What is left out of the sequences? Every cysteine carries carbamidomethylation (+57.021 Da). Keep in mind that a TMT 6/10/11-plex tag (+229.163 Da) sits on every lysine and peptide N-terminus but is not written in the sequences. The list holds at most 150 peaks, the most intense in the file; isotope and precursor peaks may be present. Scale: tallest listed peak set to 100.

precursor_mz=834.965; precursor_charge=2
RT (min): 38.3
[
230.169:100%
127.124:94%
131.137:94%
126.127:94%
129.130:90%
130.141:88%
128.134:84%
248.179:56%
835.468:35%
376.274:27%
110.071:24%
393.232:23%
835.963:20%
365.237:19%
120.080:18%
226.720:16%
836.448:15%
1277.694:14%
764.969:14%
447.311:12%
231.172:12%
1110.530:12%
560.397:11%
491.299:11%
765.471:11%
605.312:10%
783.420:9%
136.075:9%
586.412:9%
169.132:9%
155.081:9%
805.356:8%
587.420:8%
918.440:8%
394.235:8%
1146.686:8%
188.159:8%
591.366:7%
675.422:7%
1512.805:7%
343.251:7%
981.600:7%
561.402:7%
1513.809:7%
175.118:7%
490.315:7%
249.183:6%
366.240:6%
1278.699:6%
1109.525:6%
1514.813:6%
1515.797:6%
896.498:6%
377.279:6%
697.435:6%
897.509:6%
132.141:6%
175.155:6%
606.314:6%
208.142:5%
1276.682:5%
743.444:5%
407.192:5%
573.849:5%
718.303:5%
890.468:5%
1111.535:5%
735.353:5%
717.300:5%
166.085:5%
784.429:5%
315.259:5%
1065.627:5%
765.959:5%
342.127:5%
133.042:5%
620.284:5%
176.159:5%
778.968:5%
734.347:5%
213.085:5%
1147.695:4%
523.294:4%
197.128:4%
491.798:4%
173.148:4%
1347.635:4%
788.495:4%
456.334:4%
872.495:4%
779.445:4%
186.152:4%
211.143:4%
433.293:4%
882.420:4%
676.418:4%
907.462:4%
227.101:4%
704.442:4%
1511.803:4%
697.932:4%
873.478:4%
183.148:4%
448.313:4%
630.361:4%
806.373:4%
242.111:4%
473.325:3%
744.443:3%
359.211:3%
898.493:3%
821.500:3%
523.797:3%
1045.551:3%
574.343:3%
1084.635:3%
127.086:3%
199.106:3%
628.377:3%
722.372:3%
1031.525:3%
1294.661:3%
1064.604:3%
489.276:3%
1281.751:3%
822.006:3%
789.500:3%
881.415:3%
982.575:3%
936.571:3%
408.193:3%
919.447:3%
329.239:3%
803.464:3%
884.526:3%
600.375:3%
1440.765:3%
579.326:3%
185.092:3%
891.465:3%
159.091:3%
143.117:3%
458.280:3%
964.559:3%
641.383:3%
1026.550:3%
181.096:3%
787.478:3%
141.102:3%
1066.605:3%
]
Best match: YPDEFLDIAK, probability 0.99
Modifications: only the fixed ones
Calculated monoisotopic mass: 1667.9176 Da
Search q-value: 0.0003
Residues whose order the peaks leave open: P2-D3
Peak identities: immonium F = 120.080; tag reporter = 126.127; tag reporter = 127.124; tag reporter = 128.134; tag reporter = 129.130; tag reporter = 130.141; tag reporter = 131.137; tag reporter iso1 = 132.141; immonium Y = 136.075; whole tag = 230.169; whole tag iso1 = 231.172; internal PDE = 342.127; a(1) = 365.237; a(1) iso1 = 366.240; y(1) = 376.274; y(1) iso1 = 377.279; b(1) = 393.232; b(1) iso1 = 394.235; y(2) = 447.311; y(2) iso1 = 448.313; y(3) = 560.397; y(3) iso1 = 561.402; b(3) = 605.312; b(3) iso1 = 606.314; y(4) = 675.422; y(4) iso1 = 676.418; internal PDEFLD = 717.300; b(4) = 734.347; y(5) = 788.495; y(5) iso1 = 789.500; b(5) = 881.415; y(7) = 1064.604; b(7) = 1109.525; y(9) = 1276.682

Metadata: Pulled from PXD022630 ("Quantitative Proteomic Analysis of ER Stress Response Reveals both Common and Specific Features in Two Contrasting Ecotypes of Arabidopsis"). Organism: Arabidopsis thaliana. Whole 9-day-old seedlings treated 12 h with 5 µg/mL tunicamycin or untreated; urea lysis, TCA precipitation, trypsin digestion, TMT labelling, high-pH reverse-phase fractionation, nanoLC-MS/MS on Q Exactive Plus. The digestion used trypsin. Fragmentation method: HCD.